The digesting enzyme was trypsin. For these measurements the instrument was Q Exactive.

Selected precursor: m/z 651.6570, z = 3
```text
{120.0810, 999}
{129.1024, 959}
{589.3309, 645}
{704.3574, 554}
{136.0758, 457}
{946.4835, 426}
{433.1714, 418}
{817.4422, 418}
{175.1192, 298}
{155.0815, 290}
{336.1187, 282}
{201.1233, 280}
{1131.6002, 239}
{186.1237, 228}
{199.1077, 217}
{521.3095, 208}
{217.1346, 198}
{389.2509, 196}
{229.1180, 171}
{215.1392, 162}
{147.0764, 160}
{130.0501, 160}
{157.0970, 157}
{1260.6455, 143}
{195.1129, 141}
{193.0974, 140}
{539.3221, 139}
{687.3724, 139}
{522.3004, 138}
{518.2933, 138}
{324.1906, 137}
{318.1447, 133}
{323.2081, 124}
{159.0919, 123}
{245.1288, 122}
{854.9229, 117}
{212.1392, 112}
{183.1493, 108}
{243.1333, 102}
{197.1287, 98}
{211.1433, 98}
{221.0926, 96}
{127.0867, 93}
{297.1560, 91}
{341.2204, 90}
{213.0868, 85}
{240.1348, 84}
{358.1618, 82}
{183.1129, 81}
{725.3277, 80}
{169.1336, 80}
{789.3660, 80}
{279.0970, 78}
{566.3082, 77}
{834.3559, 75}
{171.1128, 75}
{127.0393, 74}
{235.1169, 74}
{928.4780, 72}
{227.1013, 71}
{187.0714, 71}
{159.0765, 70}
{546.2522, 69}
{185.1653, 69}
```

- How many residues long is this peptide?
  Its length is 17 residues.

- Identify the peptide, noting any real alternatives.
  FPGYDIEGKELDAETLR
Conf.: very high, 99%

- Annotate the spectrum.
  120.0810 imm. F | 127.0867 int PG-CO | 136.0758 imm. Y | 155.0815 int PG | 159.0765 int EG-CO | 175.1192 y1 | 186.1237 y3-H2O++ | 187.0714 int EG | 193.0974 int GY-CO | 197.1287 int TL-H2O | 201.1233 int DI-CO | 215.1392 int TL | 217.1346 a2 | 221.0926 int GY | 229.1180 int DI | 243.1333 int IE | 245.1288 b2 | 279.0970 int YD | 318.1447 int PGY | 336.1187 int GYD | 358.1618 int DIE | 389.2509 y3 | 433.1714 int PGYD | 518.2933 y4 | 546.2522 int PGYDI | 566.3082 y10++ | 589.3309 y5 | 687.3724 y12++ | 704.3574 y6 | 817.4422 y7 | 854.9229 y15++ | 928.4780 y8-H2O | 946.4835 y8 | 1131.6002 y10 | 1260.6455 y11

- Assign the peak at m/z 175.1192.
  m/z 175.1192 is y1: the last residue (R), charge 1+.